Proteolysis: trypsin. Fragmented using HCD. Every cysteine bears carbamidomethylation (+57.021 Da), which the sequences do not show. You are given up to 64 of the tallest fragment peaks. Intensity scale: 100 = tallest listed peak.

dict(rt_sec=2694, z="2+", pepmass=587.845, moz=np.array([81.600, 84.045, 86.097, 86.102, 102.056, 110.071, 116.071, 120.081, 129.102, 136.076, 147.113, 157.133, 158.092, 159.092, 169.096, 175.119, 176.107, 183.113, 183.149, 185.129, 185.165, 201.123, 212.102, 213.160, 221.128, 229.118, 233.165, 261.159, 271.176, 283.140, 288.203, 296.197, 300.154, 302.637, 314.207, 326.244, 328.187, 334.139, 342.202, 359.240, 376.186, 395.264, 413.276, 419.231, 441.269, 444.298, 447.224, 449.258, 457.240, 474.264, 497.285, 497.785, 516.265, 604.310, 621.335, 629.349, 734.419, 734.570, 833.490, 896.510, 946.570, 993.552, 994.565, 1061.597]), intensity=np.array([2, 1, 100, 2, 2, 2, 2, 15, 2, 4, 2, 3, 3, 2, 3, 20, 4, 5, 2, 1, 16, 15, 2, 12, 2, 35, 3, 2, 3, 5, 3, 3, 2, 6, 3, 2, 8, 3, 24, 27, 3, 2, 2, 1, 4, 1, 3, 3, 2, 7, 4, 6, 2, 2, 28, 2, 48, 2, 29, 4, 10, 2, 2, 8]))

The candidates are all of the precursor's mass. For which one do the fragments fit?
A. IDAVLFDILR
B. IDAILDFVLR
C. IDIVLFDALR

Option C. Count of matched b and y ions: 6 for A, 6 for B and 12 for C.

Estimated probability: 99%
Matched peaks: 86.10: immonium L/I, 734.42: y6, 229.12: b2, 833.49: y7, 621.34: y5, 359.24: y3, 342.20: b3, 175.12: y1, 185.17: int IV-CO, 120.08: immonium F, 201.12: a2, 213.16: int IV, 946.57: y8, 1061.60: y9, 328.19: int DIV, 474.26: y4, 441.27: b4, 271.18: y2-NH3, 314.21: a3, 334.14: int FDA, 376.19: int LFD, 157.13: int AL-CO, 288.20: y2, 233.17: int LF-CO, 447.22: int LFDA, 158.09: y1-NH3, 261.16: int LF, 604.31: y5-NH3, 326.24: int IVL, 457.24: y4-NH3, 300.15: int DAL, 413.28: a4, 185.13: int AL